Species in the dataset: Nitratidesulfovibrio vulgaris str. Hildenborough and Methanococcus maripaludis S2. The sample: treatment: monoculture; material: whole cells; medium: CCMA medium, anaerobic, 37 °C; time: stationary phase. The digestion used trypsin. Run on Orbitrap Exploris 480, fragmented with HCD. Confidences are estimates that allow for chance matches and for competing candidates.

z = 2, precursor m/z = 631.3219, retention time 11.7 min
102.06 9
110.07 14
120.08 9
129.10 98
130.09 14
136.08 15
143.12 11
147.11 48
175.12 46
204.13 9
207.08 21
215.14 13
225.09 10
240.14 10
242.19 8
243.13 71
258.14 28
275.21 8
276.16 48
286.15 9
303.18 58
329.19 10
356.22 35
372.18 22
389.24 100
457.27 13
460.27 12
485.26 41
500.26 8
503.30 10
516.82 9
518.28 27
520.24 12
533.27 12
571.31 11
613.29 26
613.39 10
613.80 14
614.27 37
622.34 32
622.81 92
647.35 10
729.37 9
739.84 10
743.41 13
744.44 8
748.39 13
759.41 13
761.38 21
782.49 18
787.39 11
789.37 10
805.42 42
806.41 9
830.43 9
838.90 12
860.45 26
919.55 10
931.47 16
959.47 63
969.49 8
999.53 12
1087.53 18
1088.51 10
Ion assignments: Imm-E at 102.06 | y1+ at 175.12 | y2-NH3+ at 286.15 | y2+ at 303.18 | y8-NH3++ at 500.26 | y4+ at 533.27 | precursor-NH3++ at 622.81 | b6+ at 729.37 | y6+ at 761.38 | b7+ at 830.43 | y7+ at 860.45 | a8+ at 931.47 | b8+ at 959.47 | y8-NH3+ at 999.53 | b9+ at 1087.53
What it could be: {"NMRVEVTEQR": 0.99}
Modified residues: none; Molecular formula: C50H88N18O18S; Calculated mass: 1260.6245 Da; Precursor error: +3.8 ppm; Matched intensity: 28%; Order taken from the database: N1-R3, E5-V6